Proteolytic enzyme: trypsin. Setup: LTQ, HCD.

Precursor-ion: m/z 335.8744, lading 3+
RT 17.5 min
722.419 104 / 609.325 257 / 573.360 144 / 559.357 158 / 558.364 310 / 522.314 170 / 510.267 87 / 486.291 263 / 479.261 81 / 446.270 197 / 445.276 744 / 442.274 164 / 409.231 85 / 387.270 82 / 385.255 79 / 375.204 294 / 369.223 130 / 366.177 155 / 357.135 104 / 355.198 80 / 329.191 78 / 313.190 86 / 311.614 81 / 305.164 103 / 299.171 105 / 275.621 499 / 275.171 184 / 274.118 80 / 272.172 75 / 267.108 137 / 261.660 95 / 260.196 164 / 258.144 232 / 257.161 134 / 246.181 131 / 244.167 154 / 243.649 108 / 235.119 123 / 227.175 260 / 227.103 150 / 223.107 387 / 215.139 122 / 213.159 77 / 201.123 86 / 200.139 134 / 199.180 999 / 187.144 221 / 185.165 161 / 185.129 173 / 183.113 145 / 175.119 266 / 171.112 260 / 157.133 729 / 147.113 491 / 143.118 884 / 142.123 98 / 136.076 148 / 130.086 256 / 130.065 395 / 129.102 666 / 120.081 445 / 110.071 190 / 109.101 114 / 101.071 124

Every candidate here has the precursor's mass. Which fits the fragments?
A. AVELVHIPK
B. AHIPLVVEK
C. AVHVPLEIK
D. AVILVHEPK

D

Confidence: 99%
Annotated peaks:
  110.071 immonium H
  129.102 y1-18
  130.086 y1-17
  143.118 a2
  147.113 y1
  171.112 b2
  244.167 y2
  355.198 y3-18
  510.267 y4
  722.419 y6